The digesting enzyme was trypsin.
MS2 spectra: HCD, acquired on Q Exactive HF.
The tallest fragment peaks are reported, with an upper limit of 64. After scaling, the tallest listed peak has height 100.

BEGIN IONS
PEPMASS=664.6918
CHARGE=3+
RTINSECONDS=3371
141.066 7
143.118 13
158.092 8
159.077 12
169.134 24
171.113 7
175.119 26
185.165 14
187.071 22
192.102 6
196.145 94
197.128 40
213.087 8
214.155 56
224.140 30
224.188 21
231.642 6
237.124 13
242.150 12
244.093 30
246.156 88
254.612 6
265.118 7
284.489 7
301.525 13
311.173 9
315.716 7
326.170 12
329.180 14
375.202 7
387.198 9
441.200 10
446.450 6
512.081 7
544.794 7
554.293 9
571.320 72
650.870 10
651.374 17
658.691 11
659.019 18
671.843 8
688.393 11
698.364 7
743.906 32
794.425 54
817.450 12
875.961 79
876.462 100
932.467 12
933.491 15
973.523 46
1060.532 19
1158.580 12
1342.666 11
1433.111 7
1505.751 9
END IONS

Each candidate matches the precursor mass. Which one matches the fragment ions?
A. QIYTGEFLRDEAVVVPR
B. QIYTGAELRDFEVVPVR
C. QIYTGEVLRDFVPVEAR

The peptide is QIYTGEVLRDFVPVEAR (C).

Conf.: very strong, 99%
Peak assignments:
ion	m/z
y(1)	175.12
y(2)	246.16
y(3)	375.20
y(5)	571.32
y(7)	817.45
y(8)	932.47
y(9)++	544.79
y(11)++	650.87
y(13)++	743.91
y(14)++	794.43
y(15)++	875.96
b(2)	242.15
y(1)-NH3	158.09
y(5)-NH3	554.29
b(2)-H2O	224.14
b(3)-H2O	387.20
b(10)-NH3	1158.58
a(2)	214.16
prec-H2O+++	658.69
prec-NH3+++	659.02
internal TG-H2O	141.07
internal TG	159.08
internal VP-CO	169.13
internal GE	187.07
internal VP	197.13
internal YT-CO	237.12
internal YT	265.12
internal PVE	326.17
y(15)++ 13C	876.46